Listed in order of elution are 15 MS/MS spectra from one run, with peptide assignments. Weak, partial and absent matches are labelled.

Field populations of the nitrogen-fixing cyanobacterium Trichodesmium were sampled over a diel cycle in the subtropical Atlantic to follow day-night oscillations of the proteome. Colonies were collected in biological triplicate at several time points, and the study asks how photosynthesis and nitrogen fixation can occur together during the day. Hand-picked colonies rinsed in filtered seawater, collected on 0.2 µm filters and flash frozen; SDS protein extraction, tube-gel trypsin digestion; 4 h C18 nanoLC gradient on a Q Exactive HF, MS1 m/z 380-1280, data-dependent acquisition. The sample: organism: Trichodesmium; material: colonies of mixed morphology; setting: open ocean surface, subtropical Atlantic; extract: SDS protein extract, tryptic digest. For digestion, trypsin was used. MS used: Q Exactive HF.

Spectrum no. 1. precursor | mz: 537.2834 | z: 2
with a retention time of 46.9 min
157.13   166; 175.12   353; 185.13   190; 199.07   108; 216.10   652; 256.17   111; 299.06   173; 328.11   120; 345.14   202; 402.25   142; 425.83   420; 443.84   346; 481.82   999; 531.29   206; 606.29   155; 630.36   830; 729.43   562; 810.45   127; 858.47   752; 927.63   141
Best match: SQEVVEQVR (confidence 99%)
Annotation: 630.36 [y5], 858.47 [y7], 216.10 [b2], 729.43 [y6], 175.12 [y1], 531.29 [y4], 345.14 [b3], 402.25 [y3], 328.11 [b3-NH3], 199.07 [b2-NH3]

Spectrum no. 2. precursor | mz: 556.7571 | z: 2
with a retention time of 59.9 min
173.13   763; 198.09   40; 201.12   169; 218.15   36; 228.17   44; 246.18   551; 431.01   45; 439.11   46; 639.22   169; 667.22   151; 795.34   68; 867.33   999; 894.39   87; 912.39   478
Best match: TVEGDDIDVK and a sodium ion in place of a proton (+21.982 Da), position not fixed by the fragments (confidence 40%); else none of these (confidence 60%)
Annotation: 867.33 [b8], 173.13 [a2], 246.18 [y2], 912.39 [y8], 201.12 [b2], 639.22 [b6], 894.39 [y8-H2O], 439.11 [int. E(na)GDD], 228.17 [y2-H2O]

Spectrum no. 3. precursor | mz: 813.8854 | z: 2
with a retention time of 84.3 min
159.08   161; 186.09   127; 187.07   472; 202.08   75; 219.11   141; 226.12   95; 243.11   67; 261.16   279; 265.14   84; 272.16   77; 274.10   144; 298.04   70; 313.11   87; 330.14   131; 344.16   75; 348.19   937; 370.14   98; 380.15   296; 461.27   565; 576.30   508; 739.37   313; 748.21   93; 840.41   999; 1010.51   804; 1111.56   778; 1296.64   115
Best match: no peptide assigned

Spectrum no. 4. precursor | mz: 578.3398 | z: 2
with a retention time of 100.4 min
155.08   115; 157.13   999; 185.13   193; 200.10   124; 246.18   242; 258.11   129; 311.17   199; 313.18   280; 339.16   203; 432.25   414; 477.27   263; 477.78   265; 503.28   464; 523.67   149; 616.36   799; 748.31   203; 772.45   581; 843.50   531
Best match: AIQAGVLAGEVK (confidence 99%)
Annotation: 157.13 [a2], 616.36 [y6], 772.45 [y8], 843.50 [y9], 503.28 [y5], 432.25 [y4], 313.18 [b3], 477.78 [y10-H2O^2+i], 477.27 [y10-H2O^2], 246.18 [y2], 185.13 [b2], 258.11 [int. AGE], 200.10 [int. QA]

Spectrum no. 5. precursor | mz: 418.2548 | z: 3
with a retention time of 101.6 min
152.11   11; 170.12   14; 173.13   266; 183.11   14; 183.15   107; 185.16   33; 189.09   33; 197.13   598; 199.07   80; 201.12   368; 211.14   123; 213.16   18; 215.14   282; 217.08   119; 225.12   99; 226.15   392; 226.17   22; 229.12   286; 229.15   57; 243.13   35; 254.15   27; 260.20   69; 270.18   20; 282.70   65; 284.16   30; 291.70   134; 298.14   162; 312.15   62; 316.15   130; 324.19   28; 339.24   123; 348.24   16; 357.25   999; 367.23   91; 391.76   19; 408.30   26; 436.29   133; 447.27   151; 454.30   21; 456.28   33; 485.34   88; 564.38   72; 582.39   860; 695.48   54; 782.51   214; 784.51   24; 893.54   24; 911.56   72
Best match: no confident match

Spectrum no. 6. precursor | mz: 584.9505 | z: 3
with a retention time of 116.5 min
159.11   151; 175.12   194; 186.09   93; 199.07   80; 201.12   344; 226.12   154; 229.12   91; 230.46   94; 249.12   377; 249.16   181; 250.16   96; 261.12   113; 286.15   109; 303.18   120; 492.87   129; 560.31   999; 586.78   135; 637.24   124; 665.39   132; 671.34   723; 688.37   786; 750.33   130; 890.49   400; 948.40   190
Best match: YPSSSDLESVQGSLQR (confidence 85%); else none of these (confidence 15%)
Annotation: 560.31 [y5], 688.37 [y6], 671.34 [y6-NH3], 201.12 [int. SL], 175.12 [y1], 948.40 [b9-H2O], 750.33 [b7], 637.24 [b6], 303.18 [y2], 261.12 [b2], 286.15 [y2-NH3], 229.12 [int. DL]

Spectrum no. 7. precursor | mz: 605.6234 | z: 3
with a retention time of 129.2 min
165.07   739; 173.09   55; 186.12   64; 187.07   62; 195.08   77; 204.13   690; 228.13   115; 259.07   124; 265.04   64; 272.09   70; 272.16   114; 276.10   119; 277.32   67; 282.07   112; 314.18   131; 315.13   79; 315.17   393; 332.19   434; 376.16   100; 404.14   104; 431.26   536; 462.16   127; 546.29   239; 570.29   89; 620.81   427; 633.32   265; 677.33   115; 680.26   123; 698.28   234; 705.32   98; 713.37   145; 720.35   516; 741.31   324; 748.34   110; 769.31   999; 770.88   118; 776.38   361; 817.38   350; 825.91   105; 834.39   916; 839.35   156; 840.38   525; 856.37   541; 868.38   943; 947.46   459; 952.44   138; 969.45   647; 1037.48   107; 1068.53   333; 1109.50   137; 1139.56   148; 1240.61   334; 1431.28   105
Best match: unknown

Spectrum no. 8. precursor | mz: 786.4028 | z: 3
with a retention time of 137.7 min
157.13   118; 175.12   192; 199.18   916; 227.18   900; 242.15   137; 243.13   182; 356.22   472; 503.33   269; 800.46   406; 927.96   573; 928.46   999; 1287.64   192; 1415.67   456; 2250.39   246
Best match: unidentified

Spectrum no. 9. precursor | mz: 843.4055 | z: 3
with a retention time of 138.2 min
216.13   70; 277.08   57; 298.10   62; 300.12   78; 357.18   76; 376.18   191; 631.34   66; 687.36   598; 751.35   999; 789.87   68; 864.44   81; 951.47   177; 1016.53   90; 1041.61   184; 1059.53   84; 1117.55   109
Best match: SKQDLIEM(ox)EGTVTESLPNAM(ox)FR (confidence 35%); else SKQDLIEM(ox)EGTVTESLP(ox)NAMFR (confidence 5%); else none of these (confidence 60%)
Too few site-determining ions to place the modification firmly.
Annotation (top candidate): 751.35 [y6], 687.36 [y6-CH4SO], 376.18 [y6^2], 951.47 [y8], 1117.55 [y10-CH4SO], 864.44 [y7], 357.18 [int. QDL], 216.13 [b2], 277.08 [int. EM(ox)]

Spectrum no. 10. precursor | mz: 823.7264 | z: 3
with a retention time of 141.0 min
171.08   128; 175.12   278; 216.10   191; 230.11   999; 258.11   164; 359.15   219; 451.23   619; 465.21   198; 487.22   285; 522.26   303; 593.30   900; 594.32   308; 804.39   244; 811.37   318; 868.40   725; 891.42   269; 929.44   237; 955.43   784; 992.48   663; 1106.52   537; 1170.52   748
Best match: no confident match

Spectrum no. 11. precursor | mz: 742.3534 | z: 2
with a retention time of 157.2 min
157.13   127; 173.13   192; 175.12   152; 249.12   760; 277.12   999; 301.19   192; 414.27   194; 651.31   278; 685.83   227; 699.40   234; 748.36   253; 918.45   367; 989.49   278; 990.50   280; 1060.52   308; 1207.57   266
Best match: no peptide assigned

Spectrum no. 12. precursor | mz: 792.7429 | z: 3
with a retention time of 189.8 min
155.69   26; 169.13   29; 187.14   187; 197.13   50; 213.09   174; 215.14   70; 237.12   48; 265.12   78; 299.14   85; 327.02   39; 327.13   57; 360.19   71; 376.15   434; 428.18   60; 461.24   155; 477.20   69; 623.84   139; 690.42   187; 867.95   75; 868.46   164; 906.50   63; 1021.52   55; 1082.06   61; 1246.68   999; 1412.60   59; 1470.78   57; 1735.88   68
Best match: LTYYTPDYIPKDTDLLAAFR (confidence 85%); else none of these (confidence 15%)
Annotation: 1246.68 [y11], 376.15 [int. PDY], 187.14 [a2], 690.42 [y6], 213.09 [int. PD], 623.84 [y11^2], 299.14 [int. YY-CO], 265.12 [int. TY], 867.95 [y15^2], 360.19 [b3-H2O], 215.14 [b2], 906.50 [y8], 428.18 [int. TYY], 327.13 [int. YY], 1021.52 [y9], 197.13 [b2-H2O], 237.12 [int. TY-CO]

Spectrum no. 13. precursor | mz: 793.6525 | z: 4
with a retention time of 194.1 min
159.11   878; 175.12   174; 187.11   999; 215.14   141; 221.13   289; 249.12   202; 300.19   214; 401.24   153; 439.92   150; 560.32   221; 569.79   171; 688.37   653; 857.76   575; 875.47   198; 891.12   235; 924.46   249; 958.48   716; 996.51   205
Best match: SVITTVVTAADAAGRFPSSSDLESVQGSIQR with a sodium ion in place of a proton (+21.982 Da); the site is not settled (confidence 40%); else none of these (confidence 60%)
Annotation: 187.11 [b2], 159.11 [a2], 688.37 [y6], 857.76 [y25^3], 924.46 [y27^3], 560.32 [y5], 300.19 [b3], 175.12 [y1], 569.79 [y10^2], 401.24 [b4], 215.14 [int. IT]

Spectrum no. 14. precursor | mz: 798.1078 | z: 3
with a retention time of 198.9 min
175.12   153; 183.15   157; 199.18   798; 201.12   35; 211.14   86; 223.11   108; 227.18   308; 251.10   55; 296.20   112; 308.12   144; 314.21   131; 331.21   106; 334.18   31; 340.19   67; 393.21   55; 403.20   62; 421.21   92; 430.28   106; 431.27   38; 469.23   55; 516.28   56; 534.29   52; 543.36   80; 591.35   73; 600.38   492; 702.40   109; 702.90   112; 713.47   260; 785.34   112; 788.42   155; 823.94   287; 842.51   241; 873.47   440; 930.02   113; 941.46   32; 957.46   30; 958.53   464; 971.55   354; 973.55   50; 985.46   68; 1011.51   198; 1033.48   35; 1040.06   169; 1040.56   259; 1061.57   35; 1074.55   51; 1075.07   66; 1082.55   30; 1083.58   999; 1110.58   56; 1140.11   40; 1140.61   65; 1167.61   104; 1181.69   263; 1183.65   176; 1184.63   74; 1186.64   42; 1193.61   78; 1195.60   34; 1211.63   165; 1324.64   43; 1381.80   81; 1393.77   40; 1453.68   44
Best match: LVTYGIVAGDVTPIEEIGLVGVR, carrying a sodium ion in place of a proton (+21.982 Da) at an undetermined site (confidence 90%)
Annotation: 600.38 [y6], 958.53 [y19^2], 873.47 [y17^2], 971.55 [y9], 823.94 [y16^2], 1181.69 [y11], 713.47 [y7], 1040.56 [y20^2+i], 842.51 [y8], 1011.51 [b10], 1040.06 [y20^2], 1211.63 [b12], 183.15 [int. PI-CO], 788.42 [y15^2], 175.12 [y1], 314.21 [b3], 930.02 [y18^2], 296.20 [b3-H2O], 430.28 [y4], 331.21 [y3], 421.21 [int. VTYG], 211.14 [int. PI], 1381.80 [y13], 543.36 [y5], 1193.61 [b12-H2O], 591.35 [y11^2], 340.19 [int. PIE], 1140.61 [y22^2+i], 516.28 [b5-H2O], 1110.58 [b11], 469.23 [int. PIEE], 534.29 [b5], 1140.11 [y22^2], 201.12 [int. VT], 334.18 [int. YGI]

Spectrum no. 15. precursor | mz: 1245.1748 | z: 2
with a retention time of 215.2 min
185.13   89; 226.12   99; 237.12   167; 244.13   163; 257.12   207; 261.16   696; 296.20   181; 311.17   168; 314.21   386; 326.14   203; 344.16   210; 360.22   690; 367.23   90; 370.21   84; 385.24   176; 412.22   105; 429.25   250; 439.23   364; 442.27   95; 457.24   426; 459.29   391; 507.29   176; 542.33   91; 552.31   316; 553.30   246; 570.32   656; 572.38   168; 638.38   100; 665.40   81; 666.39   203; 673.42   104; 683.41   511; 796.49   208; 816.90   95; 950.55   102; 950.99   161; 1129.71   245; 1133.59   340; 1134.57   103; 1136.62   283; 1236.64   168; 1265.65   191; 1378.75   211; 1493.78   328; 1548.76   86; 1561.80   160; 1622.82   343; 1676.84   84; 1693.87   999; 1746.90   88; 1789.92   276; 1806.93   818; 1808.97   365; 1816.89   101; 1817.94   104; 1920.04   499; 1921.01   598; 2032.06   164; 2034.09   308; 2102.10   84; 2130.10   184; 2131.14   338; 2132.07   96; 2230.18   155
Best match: AGQSLLIIAEDIEGEALATLVVNK and a sodium ion in place of a proton (+21.982 Da), position not fixed by the fragments (confidence 90%)
Annotation: 1693.87 [y16], 1806.93 [y17], 261.16 [y2], 360.22 [y3], 570.32 [b6], 683.41 [b7], 1920.04 [y18], 457.24 [b5], 459.29 [y4], 314.21 [int. SLL], 439.23 [b5-H2O], 1622.82 [y15], 1493.78 [y14], 552.31 [b6-H2O], 1136.62 [y11], 1789.92 [y17-NH3], 429.25 [a5], 553.30 [b6-NH3], 1378.75 [y13], 344.16 [b4], 796.49 [b8], 257.12 [b3], 326.14 [b4-H2O], 666.39 [b7-NH3], 1265.65 [y12], 2130.10 [b21], 296.20 [int. SLL-H2O], 385.24 [int. ATLV], 572.38 [y5], 1236.64 [parent-NH3^2], 244.13 [y2-NH3], 673.42 [y6], 442.27 [y4-NH3], 542.33 [a6], 185.13 [int. IA], 1676.84 [y16-NH3], 665.40 [b7-H2O]